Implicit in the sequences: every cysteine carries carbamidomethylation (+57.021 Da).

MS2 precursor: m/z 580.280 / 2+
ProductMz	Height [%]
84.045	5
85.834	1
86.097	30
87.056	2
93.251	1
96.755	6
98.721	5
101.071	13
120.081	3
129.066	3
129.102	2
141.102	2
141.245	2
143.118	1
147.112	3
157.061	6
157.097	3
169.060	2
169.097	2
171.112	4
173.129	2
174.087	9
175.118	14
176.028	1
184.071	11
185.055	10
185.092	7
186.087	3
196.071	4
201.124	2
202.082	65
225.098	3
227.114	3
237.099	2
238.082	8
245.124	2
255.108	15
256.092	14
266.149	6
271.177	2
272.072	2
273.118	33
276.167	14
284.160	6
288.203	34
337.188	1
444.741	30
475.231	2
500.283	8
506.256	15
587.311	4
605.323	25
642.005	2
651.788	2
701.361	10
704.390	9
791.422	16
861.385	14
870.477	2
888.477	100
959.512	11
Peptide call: IGQCNSPDLR (confidence 99%)
Mods: only the fixed ones
Formula: C46H78N16O17S
Calculated mass: 1158.5452 Da
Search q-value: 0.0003
Neutral mass: 1158.545 Da
Residues whose order the peaks leave open: I1-G2, P7-D8
Peak annotations: 288.203 is y2 | 86.097 is immonium L/I | 175.118 is y1 | 861.385 is y7 | 101.071 is immonium Q | 701.361 is y6 | 500.283 is y4 | 84.045 is immonium Q-NH3 | 587.311 is y5 | 171.112 is b2 | 87.056 is immonium N | 271.177 is a3 | 143.118 is a2

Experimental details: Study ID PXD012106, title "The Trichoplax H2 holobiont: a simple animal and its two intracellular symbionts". Organism: Trichoplax sp. H2. For digestion, trypsin was used. Acquisition details: instrument Q Exactive, fragmentation HCD.